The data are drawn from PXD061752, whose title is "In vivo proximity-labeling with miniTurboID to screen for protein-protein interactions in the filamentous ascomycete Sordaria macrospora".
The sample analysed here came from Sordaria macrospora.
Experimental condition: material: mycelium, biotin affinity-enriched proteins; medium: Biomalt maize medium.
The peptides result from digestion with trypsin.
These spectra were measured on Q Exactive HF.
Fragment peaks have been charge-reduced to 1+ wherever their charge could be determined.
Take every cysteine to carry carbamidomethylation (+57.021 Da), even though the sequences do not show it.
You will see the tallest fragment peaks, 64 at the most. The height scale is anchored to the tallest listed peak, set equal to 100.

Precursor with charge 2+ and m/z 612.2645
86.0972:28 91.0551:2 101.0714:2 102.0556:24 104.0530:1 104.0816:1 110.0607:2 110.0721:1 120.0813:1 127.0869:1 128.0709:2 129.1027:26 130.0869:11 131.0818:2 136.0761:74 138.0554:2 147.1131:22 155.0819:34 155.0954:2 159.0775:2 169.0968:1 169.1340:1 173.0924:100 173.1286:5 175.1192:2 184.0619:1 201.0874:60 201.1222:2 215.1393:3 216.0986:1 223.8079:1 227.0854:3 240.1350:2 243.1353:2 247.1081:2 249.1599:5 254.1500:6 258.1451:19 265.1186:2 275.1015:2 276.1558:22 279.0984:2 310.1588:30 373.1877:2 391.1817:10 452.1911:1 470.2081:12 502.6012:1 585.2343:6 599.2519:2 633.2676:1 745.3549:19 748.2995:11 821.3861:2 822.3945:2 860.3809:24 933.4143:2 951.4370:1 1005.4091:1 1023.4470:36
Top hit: AEYDK[Biotin]DEK (confidence 0.90)
Molecular formula: C52H78N12O20S
Theoretical neutral mass: 1222.5176 Da
Explained intensity: 74%
Backbone bonds with an ion: 6 of 7
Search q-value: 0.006
Source protein: Uncharacterized protein (SMACR_05559, A0A8S8ZTV1)
Location: 180-187
Order not shown by the fragments: A1-E2
Identified fragments:
86.0972 28 n/a
91.0551 2 n/a
101.0714 2 n/a
102.0556 24 immonium E
104.0530 1 n/a
104.0816 1 n/a
110.0607 2 n/a
110.0721 1 n/a
120.0813 1 n/a
127.0869 1 n/a
128.0709 2 n/a
129.1027 26 y1-H2O
130.0869 11 y1-NH3
131.0818 2 n/a
136.0761 74 immonium Y
138.0554 2 n/a
147.1131 22 y1
155.0819 34 n/a
155.0954 2 n/a
159.0775 2 n/a
169.0968 1 n/a
169.1340 1 n/a
173.0924 100 a2
173.1286 5 n/a
175.1192 2 n/a
184.0619 1 n/a
201.0874 60 b2
201.1222 2 n/a
215.1393 3 n/a
216.0986 1 n/a
223.8079 1 n/a
227.0854 3 n/a
240.1350 2 n/a
243.1353 2 n/a
247.1081 2 n/a
249.1599 5 n/a
254.1500 6 n/a
258.1451 19 y2-H2O
265.1186 2 n/a
275.1015 2 n/a
276.1558 22 y2
279.0984 2 int YD
310.1588 30 n/a
373.1877 2 n/a
391.1817 10 y3
452.1911 1 n/a
470.2081 12 int DK[Biotin]
502.6012 1 n/a
585.2343 6 int DK[Biotin]D
599.2519 2 int K[Biotin]DE
633.2676 1 int YDK[Biotin]
745.3549 19 y4
748.2995 11 int YDK[Biotin]D
821.3861 2 n/a
822.3945 2 n/a
860.3809 24 y5
933.4143 2 n/a
951.4370 1 n/a
1005.4091 1 n/a
1023.4470 36 y6